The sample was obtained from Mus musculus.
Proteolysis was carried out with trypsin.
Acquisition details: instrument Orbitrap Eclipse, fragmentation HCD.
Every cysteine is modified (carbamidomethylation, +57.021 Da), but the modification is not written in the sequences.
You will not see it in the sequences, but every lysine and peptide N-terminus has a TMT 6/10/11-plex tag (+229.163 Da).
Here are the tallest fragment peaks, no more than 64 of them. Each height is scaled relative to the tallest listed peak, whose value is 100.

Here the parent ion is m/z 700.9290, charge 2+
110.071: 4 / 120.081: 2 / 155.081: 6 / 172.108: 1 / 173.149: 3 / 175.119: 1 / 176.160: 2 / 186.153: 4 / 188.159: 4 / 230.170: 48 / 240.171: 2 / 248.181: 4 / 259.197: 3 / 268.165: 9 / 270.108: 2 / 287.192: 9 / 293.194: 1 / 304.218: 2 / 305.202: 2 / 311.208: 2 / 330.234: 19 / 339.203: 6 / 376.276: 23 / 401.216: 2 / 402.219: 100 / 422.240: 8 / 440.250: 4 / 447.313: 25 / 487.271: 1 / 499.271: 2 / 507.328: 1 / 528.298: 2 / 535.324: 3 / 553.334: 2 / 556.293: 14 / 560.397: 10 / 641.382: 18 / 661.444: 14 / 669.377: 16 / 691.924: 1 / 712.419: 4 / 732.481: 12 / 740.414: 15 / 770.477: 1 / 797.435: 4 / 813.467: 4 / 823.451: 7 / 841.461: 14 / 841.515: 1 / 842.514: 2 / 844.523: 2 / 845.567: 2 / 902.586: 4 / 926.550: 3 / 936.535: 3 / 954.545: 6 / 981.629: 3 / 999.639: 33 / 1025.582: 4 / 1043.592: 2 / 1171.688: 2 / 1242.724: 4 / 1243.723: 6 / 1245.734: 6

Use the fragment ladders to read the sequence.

The precursor ion at m/z 700.9290 carries charge 2+, so its neutral mass is 1399.843 Da.

y series, read from the C-terminus, beginning at water plus a proton (19.018):
y1 376.276: +357.258 = K(+229.16)
y2 447.313: +71.037 = A
y3 560.397: +113.084 = L/I
y4 661.444: +101.047 = T
y5 732.481: +71.037 = A
y6 845.567: +113.086 = L/I
y7 902.586: +57.019 = G
y8 999.639: +97.053 = P
From the final y ion to the full peptide (MH+): 401.21 = tentatively D + G, after taking off the terminal +229.16, order unknown

b series, N-terminal residue first, counted from a proton (1.007):
b1 287.192: +286.185 = G with the terminal +229.16
b2 402.219: +115.027 = D
b3 499.271: +97.052 = P
b4 556.293: +57.022 = G
b5 669.377: +113.084 = L/I
b6 740.414: +71.037 = A
b7 841.461: +101.047 = T
b8 954.545: +113.084 = L/I
b9 1025.582: +71.037 = A
Delta mass, final b ion to full peptide (MH+ minus water): 357.26 = K(+229.16)

Assigned peptide GDPGLATIAK, theoretical mass 1399.844 Da. The ladders do not distinguish L from I.

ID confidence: firm
Explained peaks:
402.219	b2
230.170	whole tag
999.639	y8
447.313	y2
376.276	y1
641.382	a5
669.377	b5
740.414	b6
841.461	b7
556.293	b4
661.444	y4
732.481	y5
560.397	y3
268.165	internal-PGL
287.192	b1
823.451	b7-H2O
339.203	internal-PGLA
155.081	internal-PG
954.545	b8
440.250	internal-PGLAT
712.419	a6
813.467	a7
902.586	y7
1025.582	b9
259.197	a1
936.535	b8-H2O
926.550	a8
981.629	y8-H2O
845.567	y6
528.298	a4
499.271	b3
270.108	internal-DPG
553.334	internal-PGLATI
691.924	prec-H2O²⁺